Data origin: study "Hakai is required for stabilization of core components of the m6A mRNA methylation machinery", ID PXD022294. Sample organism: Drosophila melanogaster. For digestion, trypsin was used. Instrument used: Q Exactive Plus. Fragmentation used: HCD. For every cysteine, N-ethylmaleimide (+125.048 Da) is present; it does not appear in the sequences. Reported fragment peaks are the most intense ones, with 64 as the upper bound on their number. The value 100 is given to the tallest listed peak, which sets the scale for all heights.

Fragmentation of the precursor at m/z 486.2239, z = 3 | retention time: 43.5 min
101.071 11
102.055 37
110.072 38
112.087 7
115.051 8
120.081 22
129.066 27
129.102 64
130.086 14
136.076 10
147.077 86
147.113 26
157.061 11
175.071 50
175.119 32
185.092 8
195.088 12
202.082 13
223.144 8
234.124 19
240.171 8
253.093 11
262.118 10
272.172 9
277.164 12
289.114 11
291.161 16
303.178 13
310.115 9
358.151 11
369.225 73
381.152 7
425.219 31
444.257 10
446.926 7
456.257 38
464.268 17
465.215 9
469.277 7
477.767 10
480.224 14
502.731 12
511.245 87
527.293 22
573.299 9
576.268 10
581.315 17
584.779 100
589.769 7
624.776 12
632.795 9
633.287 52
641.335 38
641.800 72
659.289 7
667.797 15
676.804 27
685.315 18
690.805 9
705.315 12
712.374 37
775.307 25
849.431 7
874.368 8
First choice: SSNFGDHANASPPR, very strong
PTMs: none; Formula: C60H89N21O22; Calculated monoisotopic mass: 1455.6491 Da; Matched intensity: 68%; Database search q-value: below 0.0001; Protein match: Protein purity of essence (poe, Q9VLT5); Position in protein: 3041-3054; Precursor neutral mass: 1455.650 Da
Assigned peaks:
101.071 11 unknown
102.055 37 unknown
110.072 38 imm H
112.087 7 imm R-NH3
115.051 8 unknown
120.081 22 imm F
129.066 27 unknown
129.102 64 unknown
130.086 14 unknown
136.076 10 unknown
147.077 86 a2+
147.113 26 unknown
157.061 11 b2-H2O+
175.071 50 b2+
175.119 32 y1+
185.092 8 internal SP
195.088 12 unknown
202.082 13 internal SN
223.144 8 unknown
234.124 19 internal NF-CO
240.171 8 unknown
253.093 11 internal DH
262.118 10 internal NF
272.172 9 y2+
277.164 12 unknown
289.114 11 b3+
291.161 16 unknown
303.178 13 unknown
310.115 9 internal GDH
358.151 11 unknown
369.225 73 y3+
381.152 7 internal GDHA
425.219 31 y8++
444.257 10 unknown
446.926 7 unknown
456.257 38 y4+
464.268 17 unknown
465.215 9 unknown
469.277 7 unknown
477.767 10 unknown
480.224 14 p-H2O+++
502.731 12 y10-NH3++
511.245 87 y10++
527.293 22 y5+
573.299 9 unknown
576.268 10 y11-NH3++
581.315 17 unknown
584.779 100 y11++
589.769 7 unknown
624.776 12 unknown
632.795 9 y12-H2O++
633.287 52 y12-NH3++
641.335 38 y6+
641.800 72 y12++
659.289 7 unknown
667.797 15 unknown
676.804 27 y13-NH3++
685.315 18 y13++
690.805 9 unknown
705.315 12 unknown
712.374 37 y7+
775.307 25 unknown
849.431 7 y8+
874.368 8 unknown